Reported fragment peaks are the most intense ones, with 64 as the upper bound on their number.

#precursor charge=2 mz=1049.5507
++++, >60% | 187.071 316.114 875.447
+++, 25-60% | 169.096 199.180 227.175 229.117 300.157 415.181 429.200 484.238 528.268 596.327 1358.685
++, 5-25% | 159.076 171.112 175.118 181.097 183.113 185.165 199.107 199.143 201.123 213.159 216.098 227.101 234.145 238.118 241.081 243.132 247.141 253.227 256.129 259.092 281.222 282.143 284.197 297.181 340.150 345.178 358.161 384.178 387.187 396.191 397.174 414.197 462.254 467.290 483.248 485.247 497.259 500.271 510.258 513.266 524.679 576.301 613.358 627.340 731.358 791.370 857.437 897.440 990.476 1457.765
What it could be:
1. LIGEEVVPASLDPTTNVESK (90%)
Mods: none
Molecular formula: C91H152N22O34
Error: +1.3 ppm
Share of listed intensity explained: 52%
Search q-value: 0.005
Residues whose order the peaks leave open: E4-V6, P8-L11, P13-T15, V17-E18, S19-K20
Explained peaks: 234.145 y2 | 462.254 y4 | 576.301 y5 | 875.447 y8 | 990.476 y9 | 1358.685 y13 | 1457.765 y14 | 227.175 b2 | 284.197 b3 | 345.178 y3-18 | 857.437 y8-18 | 199.180 a2 | 238.118 internal-PAS-18 | 256.129 internal-PAS | 282.143 internal-IGE-18 | 300.157 internal-IGE | 316.114 internal-GEE | 340.150 internal-EEV-18 | 358.161 internal-EEV | 387.187 internal-ASLD | 414.197 internal-PTTN | 415.181 internal-GEEV | 429.200 internal-IGEE | 484.238 internal-PASLD | 513.266 internal-PTTNV

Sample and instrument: Peptides were generated by digestion with trypsin. Fragmentation type: HCD.